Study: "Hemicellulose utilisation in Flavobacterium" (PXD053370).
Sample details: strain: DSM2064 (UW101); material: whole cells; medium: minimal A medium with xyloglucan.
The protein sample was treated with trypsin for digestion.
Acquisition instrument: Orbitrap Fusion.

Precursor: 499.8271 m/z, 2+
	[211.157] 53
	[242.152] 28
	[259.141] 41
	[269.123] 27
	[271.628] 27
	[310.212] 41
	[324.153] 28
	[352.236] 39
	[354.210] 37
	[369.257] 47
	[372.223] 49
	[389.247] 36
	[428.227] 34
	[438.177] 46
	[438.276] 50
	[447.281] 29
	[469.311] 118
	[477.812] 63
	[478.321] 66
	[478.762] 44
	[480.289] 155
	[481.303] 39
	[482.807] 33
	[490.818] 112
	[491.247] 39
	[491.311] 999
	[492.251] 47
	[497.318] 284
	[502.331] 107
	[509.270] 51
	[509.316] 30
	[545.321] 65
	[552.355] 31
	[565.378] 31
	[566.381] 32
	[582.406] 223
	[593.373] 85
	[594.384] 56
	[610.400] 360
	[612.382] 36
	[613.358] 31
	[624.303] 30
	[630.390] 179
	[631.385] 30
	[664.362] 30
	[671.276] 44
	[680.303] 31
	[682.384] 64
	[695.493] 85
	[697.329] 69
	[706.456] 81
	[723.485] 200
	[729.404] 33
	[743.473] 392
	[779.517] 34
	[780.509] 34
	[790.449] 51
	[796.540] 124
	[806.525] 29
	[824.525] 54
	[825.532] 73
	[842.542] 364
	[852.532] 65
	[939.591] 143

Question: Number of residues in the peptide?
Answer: Number of residues: 8.

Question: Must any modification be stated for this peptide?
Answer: No, none to report.

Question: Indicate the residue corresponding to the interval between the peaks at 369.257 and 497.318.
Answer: The gap is 128.061, which matches glutamine (Q), residue mass 128.059.

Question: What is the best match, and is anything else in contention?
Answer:
1) RVLQILTR, secure, 99%

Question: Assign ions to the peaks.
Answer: [(389.25, "y3"), (502.33, "y4"), (630.39, "y5"), (743.47, "y6"), (842.54, "y7"), (369.26, "b3"), (497.32, "b4"), (610.40, "b5"), (723.49, "b6"), (824.53, "b7"), (259.14, "y2-NH3"), (372.22, "y3-NH3"), (612.38, "y5-H2O"), (613.36, "y5-NH3"), (352.24, "b3-NH3"), (480.29, "b4-NH3"), (593.37, "b5-NH3"), (706.46, "b6-NH3"), (806.53, "b7-H2O"), (582.41, "a5"), (695.49, "a6"), (796.54, "a7"), (490.82, "prec-H2O++"), (491.31, "prec-NH3++")]

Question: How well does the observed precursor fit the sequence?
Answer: Expected m/z 499.8271; deviation 0.0 ppm.